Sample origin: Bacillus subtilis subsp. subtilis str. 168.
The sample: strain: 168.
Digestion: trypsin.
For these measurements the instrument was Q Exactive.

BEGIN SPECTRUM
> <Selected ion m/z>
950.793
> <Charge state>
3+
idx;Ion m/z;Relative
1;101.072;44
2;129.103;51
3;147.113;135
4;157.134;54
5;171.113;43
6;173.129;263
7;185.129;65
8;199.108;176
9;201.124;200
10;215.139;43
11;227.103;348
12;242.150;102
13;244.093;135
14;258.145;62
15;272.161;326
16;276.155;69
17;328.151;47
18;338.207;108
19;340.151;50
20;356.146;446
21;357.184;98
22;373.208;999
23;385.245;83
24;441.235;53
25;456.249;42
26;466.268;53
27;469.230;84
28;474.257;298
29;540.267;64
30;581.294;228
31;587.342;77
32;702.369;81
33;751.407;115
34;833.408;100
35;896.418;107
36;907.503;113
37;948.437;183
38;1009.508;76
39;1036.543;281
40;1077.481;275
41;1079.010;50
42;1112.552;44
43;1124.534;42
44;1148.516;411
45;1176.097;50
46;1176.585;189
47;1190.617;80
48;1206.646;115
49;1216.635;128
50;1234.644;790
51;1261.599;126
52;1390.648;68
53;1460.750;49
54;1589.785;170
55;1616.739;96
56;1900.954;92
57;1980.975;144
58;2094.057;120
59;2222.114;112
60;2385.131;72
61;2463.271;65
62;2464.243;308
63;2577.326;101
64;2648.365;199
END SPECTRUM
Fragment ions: y1 147.113, y2 276.155, y3 373.208, y4 474.257, y5 587.342, y6 702.369, y7 833.408, y8 948.437, y9 1077.481, y10 1148.516, y11 1261.599, y12 1390.648, y14 1616.739, y19++ 1079.010, y21 2385.131, b3 338.207, b4 466.268, b5 581.294, b7 751.407, b8 907.503, b9 1036.543, b11 1234.644, b13 1460.750, b14 1589.785, y1-H2O 129.103, y2-H2O 258.145, y4-H2O 456.249, b11-H2O 1216.635, a11 1206.646, internal IA-CO 157.134, internal LG 171.113, internal IA 185.129, internal PT 199.108, internal LT 215.139, internal EP 227.103, internal LQ 242.150, internal QD 244.093, internal EPT 328.151, internal PEE 356.146, internal LTPE 441.235, internal PEEI 469.230, internal PEEIA 540.267, imm Q 101.072
Best match: (pyro)-QLLQDLGREPTPEEIAEDMDLTPEK
Match probability: 99%
Elemental formula: C122H196N30O46S; Share of listed intensity explained: 72%; Bond coverage: 20 of 24; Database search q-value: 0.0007; Source protein: RNA polymerase sigma factor SigA (sigA, P06224); Position in protein: 228-252; Species: Bacillus subtilis; Neutral mass: 2849.357 Da; Stretches of unproven order: Q1-L3, P10-T11, P12-E13